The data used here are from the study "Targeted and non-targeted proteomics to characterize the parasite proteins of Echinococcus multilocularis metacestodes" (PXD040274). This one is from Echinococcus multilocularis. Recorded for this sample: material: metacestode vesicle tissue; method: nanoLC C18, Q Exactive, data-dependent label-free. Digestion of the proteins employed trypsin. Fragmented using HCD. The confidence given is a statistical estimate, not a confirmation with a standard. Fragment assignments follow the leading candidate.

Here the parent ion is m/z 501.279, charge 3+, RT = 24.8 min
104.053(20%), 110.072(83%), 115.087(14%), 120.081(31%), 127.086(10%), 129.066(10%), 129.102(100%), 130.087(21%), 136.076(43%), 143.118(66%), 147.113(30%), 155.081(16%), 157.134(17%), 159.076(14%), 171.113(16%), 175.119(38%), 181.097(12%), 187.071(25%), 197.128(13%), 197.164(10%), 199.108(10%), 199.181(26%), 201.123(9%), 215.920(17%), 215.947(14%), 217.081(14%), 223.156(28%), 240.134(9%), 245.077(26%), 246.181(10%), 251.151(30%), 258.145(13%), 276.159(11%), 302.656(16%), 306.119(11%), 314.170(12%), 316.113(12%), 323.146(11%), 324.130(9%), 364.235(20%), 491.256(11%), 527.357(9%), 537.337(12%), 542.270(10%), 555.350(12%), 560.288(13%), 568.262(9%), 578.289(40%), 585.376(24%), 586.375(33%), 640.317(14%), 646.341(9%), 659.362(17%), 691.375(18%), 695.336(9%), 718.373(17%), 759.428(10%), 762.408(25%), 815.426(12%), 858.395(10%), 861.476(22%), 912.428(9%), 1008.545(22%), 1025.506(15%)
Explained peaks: {"y1": 147.113, "y2": 276.159, "y4": 568.262, "y7": 912.428, "y8": 1025.506, "b3": 364.235, "y1-H2O": 129.102, "y1-NH3": 130.087, "y2-H2O": 258.145, "a2": 199.181, "immonium H": 110.072, "immonium Y": 136.076}
Possible peptides:
1. LLHILSEKYEEK, 99%
Elemental formula: C69H112N16O21 | Theoretical neutral mass: 1500.8188 Da | Share of listed intensity explained: 30% | Cleavages seen: 6 of 11 | Measured neutral mass: 1500.815 Da | Stretches of unproven order: L1-H3, S6-K8, Y9-E10
Probable second peptide in the scan: AVANHFVALSTNTR [z=3] - b2 171.113, y1 175.119, y4 491.256, y5 578.289, b6 640.317, y6 691.375, y7 762.408, y8 861.476, y9 1008.545